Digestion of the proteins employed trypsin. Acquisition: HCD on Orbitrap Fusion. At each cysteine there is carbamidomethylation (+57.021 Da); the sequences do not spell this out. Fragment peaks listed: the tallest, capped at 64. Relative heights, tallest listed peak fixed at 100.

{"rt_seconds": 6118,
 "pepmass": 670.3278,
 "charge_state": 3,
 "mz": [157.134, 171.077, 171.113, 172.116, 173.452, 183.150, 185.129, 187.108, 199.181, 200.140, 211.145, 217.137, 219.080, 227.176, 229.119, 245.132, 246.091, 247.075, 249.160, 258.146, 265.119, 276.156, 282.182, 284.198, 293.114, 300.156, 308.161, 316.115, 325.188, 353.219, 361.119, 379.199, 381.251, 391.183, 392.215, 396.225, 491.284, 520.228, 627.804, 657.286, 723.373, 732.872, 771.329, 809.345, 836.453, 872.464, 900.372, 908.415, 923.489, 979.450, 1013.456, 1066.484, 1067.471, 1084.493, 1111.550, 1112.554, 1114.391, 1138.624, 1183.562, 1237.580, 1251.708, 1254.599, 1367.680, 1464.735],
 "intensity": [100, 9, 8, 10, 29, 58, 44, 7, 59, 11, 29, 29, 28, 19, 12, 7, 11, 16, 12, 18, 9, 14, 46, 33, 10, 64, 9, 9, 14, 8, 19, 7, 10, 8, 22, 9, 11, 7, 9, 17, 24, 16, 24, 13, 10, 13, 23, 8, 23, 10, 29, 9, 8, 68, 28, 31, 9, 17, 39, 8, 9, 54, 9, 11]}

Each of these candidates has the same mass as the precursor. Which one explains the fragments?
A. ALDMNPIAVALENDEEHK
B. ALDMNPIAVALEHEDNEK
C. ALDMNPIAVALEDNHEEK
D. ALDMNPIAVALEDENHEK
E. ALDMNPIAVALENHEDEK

E (ALDMNPIAVALENHEDEK). Count the b and y ions that match: 13 for A, 13 for B, 13 for C, 13 for D and 16 for E.

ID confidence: high
What each peak is:
m/z 276.16: y2+
m/z 391.18: y3+
m/z 520.23: y4+
m/z 657.29: y5+
m/z 771.33: y6+
m/z 900.37: y7+
m/z 1013.46: y8+
m/z 1084.49: y9+
m/z 1183.56: y10+
m/z 1254.60: y11+
m/z 627.80: y11++
m/z 1367.68: y12+
m/z 1464.74: y13+
m/z 732.87: y13++
m/z 185.13: b2+
m/z 300.16: b3+
m/z 258.15: y2-H2O+
m/z 1066.48: y9-H2O+
m/z 1067.47: y9-NH3+
m/z 1237.58: y11-NH3+
m/z 157.13: a2+
m/z 171.11: int. AV
m/z 183.15: int. PI-CO
m/z 211.15: int. PI
m/z 219.08: int. DM-CO
m/z 229.12: int. LD
m/z 246.09: int. MN
m/z 247.08: int. DM
m/z 282.18: int. PIA
m/z 325.19: int. NPI
m/z 361.12: int. DMN
m/z 381.25: int. PIAV
m/z 396.23: int. NPIA
Likely co-fragmented peptide: LLGMSITMVSSAK [z=2] - b2+ 227.18, b3+ 284.20, y4+ 392.22, y5+ 491.28, y7+ 723.37, y8+ 836.45, y9+ 923.49, y11+ 1111.55